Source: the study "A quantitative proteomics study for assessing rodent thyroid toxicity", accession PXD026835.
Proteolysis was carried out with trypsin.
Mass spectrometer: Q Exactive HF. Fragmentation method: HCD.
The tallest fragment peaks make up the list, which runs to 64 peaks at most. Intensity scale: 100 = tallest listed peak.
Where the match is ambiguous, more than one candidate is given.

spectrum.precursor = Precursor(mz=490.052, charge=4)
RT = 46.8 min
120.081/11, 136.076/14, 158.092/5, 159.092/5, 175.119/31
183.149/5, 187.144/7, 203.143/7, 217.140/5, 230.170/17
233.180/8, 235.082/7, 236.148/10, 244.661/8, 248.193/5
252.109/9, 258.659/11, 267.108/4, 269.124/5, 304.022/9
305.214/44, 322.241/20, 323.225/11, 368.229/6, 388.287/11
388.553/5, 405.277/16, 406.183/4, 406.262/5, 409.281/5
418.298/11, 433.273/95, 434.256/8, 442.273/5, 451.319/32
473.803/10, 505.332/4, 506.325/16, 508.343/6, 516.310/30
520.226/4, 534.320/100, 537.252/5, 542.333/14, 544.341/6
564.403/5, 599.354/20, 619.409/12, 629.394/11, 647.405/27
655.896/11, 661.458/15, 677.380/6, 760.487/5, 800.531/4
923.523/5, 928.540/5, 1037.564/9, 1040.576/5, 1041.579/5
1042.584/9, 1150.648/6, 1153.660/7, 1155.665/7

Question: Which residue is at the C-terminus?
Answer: Lysine, symbol K.

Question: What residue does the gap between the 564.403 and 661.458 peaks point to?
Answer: Gap of 97.055 observed, consistent with residue mass 97.053 for proline (P).

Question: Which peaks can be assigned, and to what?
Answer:
451.319 y1 +K(tmtpro)
564.403 y2 +I
661.458 y3 +P
409.281 y4²⁺ +R
473.803 y5²⁺ +E
542.333 y6²⁺ +H
599.354 y7²⁺ +N
655.896 y8²⁺ +L
433.273 b1 +(tmtpro)-Q
534.320 b2 +T
647.405 b3 +L
760.487 b4 +L
800.531 y4-NH3
516.310 b2-H2O
629.394 b3-H2O
405.277 a1
506.325 a2
619.409 a3
252.109 int(NH)
267.108 int(HE)
537.252 int(NHER)
305.214 cleaved tag

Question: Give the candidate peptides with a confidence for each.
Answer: (tmtpro)-QTLLNHERPIK(tmtpro)
Certainty: 99%
Runners-up: none

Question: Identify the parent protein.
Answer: Fibrinogen beta chain (Fgb, P14480), residues 102 to 112.

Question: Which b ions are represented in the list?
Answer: b1, b2, b3 and b4.